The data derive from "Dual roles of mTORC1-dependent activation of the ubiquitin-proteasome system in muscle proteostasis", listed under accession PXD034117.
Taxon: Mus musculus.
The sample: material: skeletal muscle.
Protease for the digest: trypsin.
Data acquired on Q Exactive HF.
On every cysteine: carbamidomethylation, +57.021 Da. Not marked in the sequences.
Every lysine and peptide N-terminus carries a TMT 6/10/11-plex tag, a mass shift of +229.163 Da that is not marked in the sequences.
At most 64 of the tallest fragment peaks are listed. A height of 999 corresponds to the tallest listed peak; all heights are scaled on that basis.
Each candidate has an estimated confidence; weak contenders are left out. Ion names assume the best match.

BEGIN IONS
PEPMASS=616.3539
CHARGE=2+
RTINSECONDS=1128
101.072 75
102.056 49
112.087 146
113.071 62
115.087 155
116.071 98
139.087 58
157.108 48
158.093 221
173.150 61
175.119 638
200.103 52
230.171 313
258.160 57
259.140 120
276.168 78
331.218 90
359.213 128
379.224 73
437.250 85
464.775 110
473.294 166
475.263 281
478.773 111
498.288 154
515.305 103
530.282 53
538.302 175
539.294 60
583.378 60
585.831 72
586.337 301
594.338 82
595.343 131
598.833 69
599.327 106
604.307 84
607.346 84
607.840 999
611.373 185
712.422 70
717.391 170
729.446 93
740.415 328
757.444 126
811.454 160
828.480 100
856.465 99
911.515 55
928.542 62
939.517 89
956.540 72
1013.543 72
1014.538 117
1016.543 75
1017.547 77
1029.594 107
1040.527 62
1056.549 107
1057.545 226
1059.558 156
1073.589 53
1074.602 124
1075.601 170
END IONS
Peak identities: immonium Q = 101.072, immonium E = 102.056, immonium R-17 = 112.087, y1-18 = 157.108, y1-17 = 158.093, y1 = 175.119, internal AQ = 200.103, intact tag = 230.171, y2-17 = 259.140, y2 = 276.168, a1 = 331.218, b1 = 359.213, b4^2 = 379.224, y7^2 = 437.250, y4 = 475.263, b6^2 = 478.773, b2-17 = 498.288, y5 = 604.307, prec-18^2 = 607.346, prec-17^2 = 607.840, b3-17 = 611.373, y6 = 717.391, a4 = 729.446, b4-17 = 740.415, b4 = 757.444, b5-17 = 811.454, b5 = 828.480, y7-17 = 856.465, a6 = 928.542, b6-17 = 939.517, b6 = 956.540
Match: ERLEAQTR
Certainty: confident
Modifications: only the fixed ones; Formula: C48[13C]4H91N16[15N]O17; Monoisotopic mass: 1230.6883 Da; Mass error: +4.0 ppm; Matched intensity: 61%; Order not fixed by the main ion series: none